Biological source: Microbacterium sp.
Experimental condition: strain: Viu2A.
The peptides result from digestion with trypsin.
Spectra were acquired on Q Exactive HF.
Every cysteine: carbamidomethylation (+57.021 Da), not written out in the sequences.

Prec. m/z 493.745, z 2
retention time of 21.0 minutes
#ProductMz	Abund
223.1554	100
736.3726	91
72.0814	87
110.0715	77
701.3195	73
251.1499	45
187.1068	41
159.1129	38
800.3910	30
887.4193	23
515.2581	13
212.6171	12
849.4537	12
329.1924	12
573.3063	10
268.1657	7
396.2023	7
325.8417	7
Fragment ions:
m/z 72.0814: immonium V
m/z 701.3195: y7
m/z 187.1068: b2
m/z 159.1129: a2
m/z 800.3910: y8
m/z 887.4193: y9
m/z 515.2581: y5
m/z 329.1924: y3
m/z 268.1657: b3-H2O
Top candidate: VSVGEGEGPR
Confidence: 85%
Competing matches: none
Elemental formula: C40H67N13O16
Share of listed intensity explained: 47%
Neutral mass: 985.475 Da
Residues whose order the peaks leave open: G4-E5, G6-E7, G8-R10